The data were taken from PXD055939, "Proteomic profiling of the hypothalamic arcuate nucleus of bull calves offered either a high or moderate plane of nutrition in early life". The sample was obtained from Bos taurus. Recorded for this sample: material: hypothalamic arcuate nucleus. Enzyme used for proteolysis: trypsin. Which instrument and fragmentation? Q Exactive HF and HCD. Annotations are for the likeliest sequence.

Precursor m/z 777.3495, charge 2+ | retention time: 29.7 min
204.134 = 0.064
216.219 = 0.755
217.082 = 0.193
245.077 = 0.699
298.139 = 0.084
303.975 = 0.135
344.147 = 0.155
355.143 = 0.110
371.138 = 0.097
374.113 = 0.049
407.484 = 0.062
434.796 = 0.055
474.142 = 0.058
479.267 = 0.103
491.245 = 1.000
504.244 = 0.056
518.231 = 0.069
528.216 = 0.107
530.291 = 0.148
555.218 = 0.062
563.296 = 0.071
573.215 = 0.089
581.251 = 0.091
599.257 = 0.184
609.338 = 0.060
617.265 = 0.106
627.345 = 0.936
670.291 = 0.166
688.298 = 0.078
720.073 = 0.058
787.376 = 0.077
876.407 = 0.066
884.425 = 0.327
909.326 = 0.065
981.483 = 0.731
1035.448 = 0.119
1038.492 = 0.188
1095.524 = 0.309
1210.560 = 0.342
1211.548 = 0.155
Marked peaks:
217.08 a(2)+
245.08 b(2)+
344.15 b(3)+
355.14 int(PPC[+57.0215])
491.25 y(10)++
530.29 y(6)+
573.22 b(6)+
609.34 y(7)-H2O+
627.35 y(7)+
787.38 y(8)+
884.43 y(9)+
981.48 y(10)+
1038.49 y(11)+
1095.52 y(12)+
1210.56 y(13)+
Peptide: DEVDGGPPC[+57.0215]PPGGTAK
Assignment confidence: 99%
Modifications: carbamidomethylation on C9; Formula: C64H100N18O25S; Calculated monoisotopic mass: 1552.6828 Da; Share of listed intensity explained: 65%; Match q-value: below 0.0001; Order not fixed by the main ion series: D1-E2, P11-K16